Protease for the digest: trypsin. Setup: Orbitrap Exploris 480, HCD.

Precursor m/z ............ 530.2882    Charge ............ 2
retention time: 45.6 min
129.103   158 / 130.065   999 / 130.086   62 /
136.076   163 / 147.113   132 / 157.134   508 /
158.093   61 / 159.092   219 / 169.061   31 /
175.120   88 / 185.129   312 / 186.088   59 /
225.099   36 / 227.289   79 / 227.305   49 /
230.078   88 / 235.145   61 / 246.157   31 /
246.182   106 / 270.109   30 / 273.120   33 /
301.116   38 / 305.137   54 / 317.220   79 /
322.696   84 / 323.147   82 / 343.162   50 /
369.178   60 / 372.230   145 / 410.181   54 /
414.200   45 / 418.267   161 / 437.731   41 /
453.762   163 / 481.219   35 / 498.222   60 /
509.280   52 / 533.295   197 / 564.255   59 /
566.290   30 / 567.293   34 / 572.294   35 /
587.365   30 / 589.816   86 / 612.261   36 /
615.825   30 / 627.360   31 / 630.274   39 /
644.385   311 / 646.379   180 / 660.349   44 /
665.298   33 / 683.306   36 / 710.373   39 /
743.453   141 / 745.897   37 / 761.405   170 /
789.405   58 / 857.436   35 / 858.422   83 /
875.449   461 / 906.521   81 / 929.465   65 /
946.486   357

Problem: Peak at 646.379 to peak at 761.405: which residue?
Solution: The gap is 115.026, which matches aspartate (D), residue mass 115.027.

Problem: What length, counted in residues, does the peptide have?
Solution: It contains 10 residues.

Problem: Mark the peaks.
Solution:
147.113: y1 +K
246.182: y2 +V
317.220: y3 +A
418.267: y4 +T
533.295: y5 +D
646.379: y6 +I
761.405: y7 +D
875.449: y8 +N
946.486: y9 +A
185.129: b2 +LA
414.200: b4 +ND
129.103: y1-H2O
130.086: y1-NH3
857.436: y8-H2O
858.422: y8-NH3
929.465: y9-NH3
157.134: a2
158.093: internal AN-CO
186.088: internal AN
230.078: internal ND
301.116: internal AND
343.162: internal NDI

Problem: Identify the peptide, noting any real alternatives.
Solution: {"LANDIDTAVK": 0.99}

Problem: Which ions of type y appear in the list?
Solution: y1, y2, y3, y4, y5, y6, y7, y8 and y9.

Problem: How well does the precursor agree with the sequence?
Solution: The m/z should be 530.2877 in theory, so the error is +1.0 ppm.